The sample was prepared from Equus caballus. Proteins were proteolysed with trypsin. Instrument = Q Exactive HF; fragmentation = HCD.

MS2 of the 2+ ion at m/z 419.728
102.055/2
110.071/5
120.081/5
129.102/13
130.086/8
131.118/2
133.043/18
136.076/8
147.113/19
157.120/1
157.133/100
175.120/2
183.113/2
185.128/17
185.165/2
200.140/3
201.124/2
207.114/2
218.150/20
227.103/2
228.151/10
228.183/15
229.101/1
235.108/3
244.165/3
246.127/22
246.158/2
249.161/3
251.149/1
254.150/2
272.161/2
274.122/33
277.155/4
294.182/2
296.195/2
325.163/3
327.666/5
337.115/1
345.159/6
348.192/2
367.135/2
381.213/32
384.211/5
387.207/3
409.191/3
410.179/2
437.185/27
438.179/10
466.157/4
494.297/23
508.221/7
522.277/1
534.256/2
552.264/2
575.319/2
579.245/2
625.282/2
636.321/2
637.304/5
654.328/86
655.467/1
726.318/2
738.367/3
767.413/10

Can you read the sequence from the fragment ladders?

Precursor: m/z 419.728; charge: 2+; neutral mass: 837.441 Da.

y series (read from the C-terminus; start 19.018, water plus a proton):
y1 147.113: +128.095 = K
y2 218.150: +71.037 = A
y3 381.213: +163.063 = Y
y4 494.297: +113.084 = L/I
y5 654.328: +160.031 = C(+57.02)
y6 767.413: +113.085 = L/I
Intact peptide (MH+) less the final y ion: 71.04 = A

For the b series, read from the N-terminus and start from a proton (1.007):
b2 185.128: +184.121 = maybe A + L/I; order not shown
b3 345.159: +160.031 = C(+57.02)

Match: ALC(cam)LYAK, calculated mass 837.442 Da. Caveat: nothing in these steps tells L from I.

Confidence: very high, 99%
Interpreted peaks: y1 at 147.113, y2 at 218.150, y3 at 381.213, y4 at 494.297, y5 at 654.328, y5^2+ at 327.666, y6 at 767.413, y6^2+ at 384.211, b2 at 185.128, b3 at 345.159, y1-H2O at 129.102, y1-NH3 at 130.086, y2-H2O at 200.140, y2-NH3 at 201.124, y5-NH3 at 637.304, a2 at 157.133, internal-YA-CO at 207.114, internal-YA at 235.108, internal-LC(cam)-CO at 246.127, internal-LY-CO at 249.161, internal-LC(cam) at 274.122, internal-LY at 277.155, internal-LYA at 348.192, internal-LC(cam)L at 387.207, internal-C(cam)LY at 437.185, internal-C(cam)LYA at 508.221, imm. C(cam) at 133.043, imm. Y at 136.076